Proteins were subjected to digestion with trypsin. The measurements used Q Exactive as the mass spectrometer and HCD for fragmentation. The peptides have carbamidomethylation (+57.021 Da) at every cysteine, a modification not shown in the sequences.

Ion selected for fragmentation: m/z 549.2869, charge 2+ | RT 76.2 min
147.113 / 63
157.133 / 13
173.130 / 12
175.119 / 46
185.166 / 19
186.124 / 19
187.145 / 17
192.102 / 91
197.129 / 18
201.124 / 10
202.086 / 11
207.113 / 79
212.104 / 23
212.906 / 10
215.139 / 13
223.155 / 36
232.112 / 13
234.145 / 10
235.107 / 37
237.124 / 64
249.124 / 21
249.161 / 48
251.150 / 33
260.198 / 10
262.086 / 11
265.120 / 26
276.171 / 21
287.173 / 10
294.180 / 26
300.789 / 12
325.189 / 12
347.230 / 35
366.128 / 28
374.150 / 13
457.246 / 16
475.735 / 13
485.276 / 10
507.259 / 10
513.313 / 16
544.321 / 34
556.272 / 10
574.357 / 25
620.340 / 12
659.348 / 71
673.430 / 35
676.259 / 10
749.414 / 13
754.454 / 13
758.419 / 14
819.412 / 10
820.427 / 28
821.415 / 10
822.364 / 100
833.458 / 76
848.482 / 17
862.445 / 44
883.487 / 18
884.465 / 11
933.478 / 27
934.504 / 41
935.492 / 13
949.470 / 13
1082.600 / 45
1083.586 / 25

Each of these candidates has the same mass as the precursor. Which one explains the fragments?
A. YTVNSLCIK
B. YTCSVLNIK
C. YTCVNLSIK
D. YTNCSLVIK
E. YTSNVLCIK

C, YTCVNLSIK. Matched b and y ions by option: 6 for A, 6 for B, 8 for C, 5 for D and 5 for E.

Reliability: firm, 99%
Peaks accounted for: 147.113 (y(1)); 237.124 (a(2)); 260.198 (y(2)); 265.120 (b(2)); 347.230 (y(3)); 374.150 (internal CVN); 574.357 (y(5)); 673.430 (y(6)); 833.458 (y(7)); 934.504 (y(8))